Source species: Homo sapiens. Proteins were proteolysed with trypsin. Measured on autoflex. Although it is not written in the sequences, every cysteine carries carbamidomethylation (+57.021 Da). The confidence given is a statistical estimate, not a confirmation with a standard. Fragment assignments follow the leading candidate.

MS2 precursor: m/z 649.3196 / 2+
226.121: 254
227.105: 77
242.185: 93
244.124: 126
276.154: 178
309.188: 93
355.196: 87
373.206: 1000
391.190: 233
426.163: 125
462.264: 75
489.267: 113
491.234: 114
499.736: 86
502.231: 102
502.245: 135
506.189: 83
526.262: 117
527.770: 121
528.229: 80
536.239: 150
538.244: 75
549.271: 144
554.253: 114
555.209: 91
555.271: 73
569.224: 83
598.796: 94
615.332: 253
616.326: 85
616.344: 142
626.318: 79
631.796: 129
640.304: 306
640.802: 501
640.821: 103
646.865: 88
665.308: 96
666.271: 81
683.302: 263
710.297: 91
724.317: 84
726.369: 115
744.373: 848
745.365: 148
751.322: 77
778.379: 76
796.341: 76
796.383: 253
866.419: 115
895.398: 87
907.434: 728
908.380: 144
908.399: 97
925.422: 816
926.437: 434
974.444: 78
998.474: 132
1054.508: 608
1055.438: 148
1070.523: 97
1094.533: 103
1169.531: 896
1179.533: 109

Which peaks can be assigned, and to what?
244.124 (b2); 276.154 (y2); 355.196 (y3-H2O); 373.206 (y3); 426.163 (internal DFY); 502.245 (y4); 526.262 (a4); 554.253 (b4); 555.209 (internal DFYE); 615.332 (y5); 640.304 (precursor-H2O(2+)); 640.802 (precursor-NH3(2+)); 666.271 (b5-NH3); 683.302 (b5); 726.369 (y6-H2O); 744.373 (y6); 778.379 (b6-H2O); 796.383 (b6); 907.434 (y7); 908.399 (b7-NH3); 925.422 (b7); 1054.508 (y8); 1169.531 (y9)

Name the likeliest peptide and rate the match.
KDFYELEPEK
Match confidence: 99%

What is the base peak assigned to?
Assignment for m/z 373.206: y3, i.e. the last 3 residues (PEK), charge 1+.